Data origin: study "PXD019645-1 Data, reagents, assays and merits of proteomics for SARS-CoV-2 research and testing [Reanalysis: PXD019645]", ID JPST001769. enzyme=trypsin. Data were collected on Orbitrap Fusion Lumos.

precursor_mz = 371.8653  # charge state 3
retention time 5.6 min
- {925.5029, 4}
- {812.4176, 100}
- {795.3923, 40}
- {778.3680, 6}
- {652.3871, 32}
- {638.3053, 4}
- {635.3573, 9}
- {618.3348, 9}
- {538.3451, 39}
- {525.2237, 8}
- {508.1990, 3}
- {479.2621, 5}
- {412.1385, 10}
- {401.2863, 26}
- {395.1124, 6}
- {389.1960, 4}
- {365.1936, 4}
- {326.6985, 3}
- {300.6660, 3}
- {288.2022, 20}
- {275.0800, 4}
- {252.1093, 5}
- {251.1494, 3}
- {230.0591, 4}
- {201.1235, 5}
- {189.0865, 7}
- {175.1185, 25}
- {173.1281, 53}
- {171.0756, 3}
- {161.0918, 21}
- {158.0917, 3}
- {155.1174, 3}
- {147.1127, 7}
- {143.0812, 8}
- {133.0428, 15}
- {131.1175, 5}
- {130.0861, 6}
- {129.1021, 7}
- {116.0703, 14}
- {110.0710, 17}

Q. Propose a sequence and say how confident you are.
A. TSIC[+57.0215]NHLLR, 0.99

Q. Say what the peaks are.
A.
mz,ion
110.0710,immonium H
133.0428,immonium C(cam)
158.0917,y1-17
161.0918,a2
171.0756,b2-18
173.1281,int SI-28
175.1185,y1
189.0865,b2
201.1235,int SI
251.1494,int HL
252.1093,int NH
275.0800,int C[+57.0215]N
288.2022,y2
326.6985,y5(2+)
365.1936,int NHL
401.2863,y3
412.1385,int C[+57.0215]NH
525.2237,int IC[+57.0215]NH
538.3451,y4
635.3573,y5-17
652.3871,y5
795.3923,y6-17
812.4176,y6
925.5029,y7